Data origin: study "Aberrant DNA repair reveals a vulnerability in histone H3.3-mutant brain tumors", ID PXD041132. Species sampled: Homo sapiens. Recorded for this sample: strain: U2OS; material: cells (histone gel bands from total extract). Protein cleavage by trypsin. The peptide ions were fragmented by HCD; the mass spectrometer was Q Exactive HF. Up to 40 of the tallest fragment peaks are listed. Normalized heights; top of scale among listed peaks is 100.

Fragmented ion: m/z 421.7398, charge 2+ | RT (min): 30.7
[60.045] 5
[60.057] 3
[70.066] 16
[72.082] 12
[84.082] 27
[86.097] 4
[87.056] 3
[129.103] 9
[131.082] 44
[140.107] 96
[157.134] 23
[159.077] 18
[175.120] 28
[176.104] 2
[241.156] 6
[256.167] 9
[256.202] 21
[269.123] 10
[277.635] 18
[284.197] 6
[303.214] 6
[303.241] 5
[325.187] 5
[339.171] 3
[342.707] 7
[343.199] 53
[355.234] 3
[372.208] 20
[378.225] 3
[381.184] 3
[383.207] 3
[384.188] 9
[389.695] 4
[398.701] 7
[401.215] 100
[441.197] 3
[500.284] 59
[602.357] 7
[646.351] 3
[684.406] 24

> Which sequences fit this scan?
SAK[Propionyl]VPER (90%)

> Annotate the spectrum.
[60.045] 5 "a(1)"
[60.057] 3 "none"
[70.066] 16 "immonium P"
[72.082] 12 "immonium V"
[84.082] 27 "none"
[86.097] 4 "none"
[87.056] 3 "none"
[129.103] 9 "none"
[131.082] 44 "a(2)"
[140.107] 96 "none"
[157.134] 23 "none"
[159.077] 18 "b(2)"
[175.120] 28 "y(1)"
[176.104] 2 "none"
[241.156] 6 "none"
[256.167] 9 "int(AK[Propionyl])"
[256.202] 21 "int(K[Propionyl]V-CO)"
[269.123] 10 "none"
[277.635] 18 "none"
[284.197] 6 "int(K[Propionyl]V)"
[303.214] 6 "none"
[303.241] 5 "none"
[325.187] 5 "b(3)-H2O"
[339.171] 3 "none"
[342.707] 7 "y(5)++"
[343.199] 53 "b(3)"
[355.234] 3 "int(AK[Propionyl]V)"
[372.208] 20 "none"
[378.225] 3 "y(6)++"
[381.184] 3 "none"
[383.207] 3 "y(3)-H2O"
[384.188] 9 "y(3)-NH3"
[389.695] 4 "none"
[398.701] 7 "none"
[401.215] 100 "y(3)"
[441.197] 3 "none"
[500.284] 59 "y(4)"
[602.357] 7 "none"
[646.351] 3 "none"
[684.406] 24 "y(5)"

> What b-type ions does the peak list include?
b2 and b3.